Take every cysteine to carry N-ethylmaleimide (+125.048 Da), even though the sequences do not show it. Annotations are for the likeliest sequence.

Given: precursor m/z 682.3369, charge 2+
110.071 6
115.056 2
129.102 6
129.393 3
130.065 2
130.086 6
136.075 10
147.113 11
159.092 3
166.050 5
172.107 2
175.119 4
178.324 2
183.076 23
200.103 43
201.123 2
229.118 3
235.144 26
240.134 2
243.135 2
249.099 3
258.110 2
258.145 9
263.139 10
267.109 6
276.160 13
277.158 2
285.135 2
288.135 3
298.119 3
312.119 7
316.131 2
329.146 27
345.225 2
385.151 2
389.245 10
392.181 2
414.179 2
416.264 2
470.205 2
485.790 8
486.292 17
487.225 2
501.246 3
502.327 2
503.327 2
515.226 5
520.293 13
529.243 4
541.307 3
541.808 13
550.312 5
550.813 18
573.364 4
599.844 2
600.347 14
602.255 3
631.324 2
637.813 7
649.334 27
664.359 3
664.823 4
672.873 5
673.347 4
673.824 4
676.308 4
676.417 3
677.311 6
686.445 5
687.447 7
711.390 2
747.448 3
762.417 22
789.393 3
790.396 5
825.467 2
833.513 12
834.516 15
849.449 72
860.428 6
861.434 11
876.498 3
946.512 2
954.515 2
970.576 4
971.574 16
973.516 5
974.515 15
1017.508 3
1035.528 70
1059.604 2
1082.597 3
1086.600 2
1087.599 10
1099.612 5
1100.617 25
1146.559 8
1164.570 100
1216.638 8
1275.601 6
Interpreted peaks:
y_1	175.119
y_4	520.293
y_5	649.334
y_6	762.417
y_7	849.449
y_8	1035.528
y_9	1164.570
b_2	200.103
b_3	329.146
b_4	515.226
b_5	602.255
y_5-H2O	631.324
y_9-H2O	1146.559
y_10-NH3	1275.601
y_10-H2O 2+	637.813
b_2-NH3	183.076
b_3-NH3	312.119
a_2	172.107
precursor-NH3 2+	673.824
SL internal	201.123
LE internal	243.135
QE internal	258.110
EW-CO internal	288.135
EW-H2O internal	298.119
EW internal	316.131
immonium W	159.092
Assignment: AQEWSLEMLTR
Confidence: 99%
Modified residues: none; Molecular formula: C59H94N16O19S; Backbone bonds with an ion: 7 of 10
Looks chimeric with: YVEHFLALLEK, charge 2, m/z 681.38; its peaks: y_1 147.113, b_2 263.139, b_3 392.181, y_4 502.327, b_4 529.243, y_5 573.364, b_5 676.308, y_6 686.445, b_6 789.393, y_7 833.513, b_7 860.428, y_8 970.576, b_8 973.516, b_9 1086.600, y_9 1099.612

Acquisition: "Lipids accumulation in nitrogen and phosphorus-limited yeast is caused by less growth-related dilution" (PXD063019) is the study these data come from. Species in the dataset: Yarrowia lipolytica and Rhodotorula toruloides. Sample details: strain: IFO0880; material: cells; method: label-free data-dependent acquisition, Orbitrap Fusion Lumos. Proteolysis was carried out with trypsin. The spectra were recorded with HCD fragmentation.